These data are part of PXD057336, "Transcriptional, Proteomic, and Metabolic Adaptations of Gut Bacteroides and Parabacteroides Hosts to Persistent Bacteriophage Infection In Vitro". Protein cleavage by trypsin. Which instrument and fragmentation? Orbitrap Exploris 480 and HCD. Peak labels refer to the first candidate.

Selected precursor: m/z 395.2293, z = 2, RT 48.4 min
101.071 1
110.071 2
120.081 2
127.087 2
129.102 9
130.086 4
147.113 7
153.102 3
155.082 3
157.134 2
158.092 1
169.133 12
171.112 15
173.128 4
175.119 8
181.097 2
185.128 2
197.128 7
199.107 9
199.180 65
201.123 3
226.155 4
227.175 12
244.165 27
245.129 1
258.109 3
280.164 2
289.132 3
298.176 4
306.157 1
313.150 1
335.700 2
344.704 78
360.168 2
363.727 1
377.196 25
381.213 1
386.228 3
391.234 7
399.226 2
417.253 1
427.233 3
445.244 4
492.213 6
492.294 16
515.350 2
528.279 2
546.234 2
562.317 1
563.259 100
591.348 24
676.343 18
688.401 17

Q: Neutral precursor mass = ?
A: 788.444 Da, obtained as 2 × (m/z − 1.00728).

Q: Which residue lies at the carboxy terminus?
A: Lysine (K).

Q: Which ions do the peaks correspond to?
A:
147.11,y1
244.17,y2
391.23,y3
591.35,y5
688.40,y6
344.70,y6 2+
199.11,b2
298.18,b3
399.23,b4
129.10,y1-H2O
130.09,y1-NH3
226.16,y2-H2O
335.70,y6-H2O 2+
181.10,b2-H2O
280.16,b3-H2O
381.21,b4-H2O
528.28,b5-H2O
171.11,a2
445.24,internal PVTF
120.08,immonium F

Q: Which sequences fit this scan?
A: TPVTFPK (near certain, 99%)

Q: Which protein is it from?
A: beta-glucosidase (DW780_14680, A0A414HL33, Bacteroides thetaiotaomicron), residues 565 to 571 (not unique: other genes encoding it, 5).

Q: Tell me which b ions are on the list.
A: b2, b3 and b4.

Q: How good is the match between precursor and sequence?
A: Error in ppm: +1.0 (calculated m/z 395.2289).

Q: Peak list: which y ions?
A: y1, y2, y3, y5 and y6.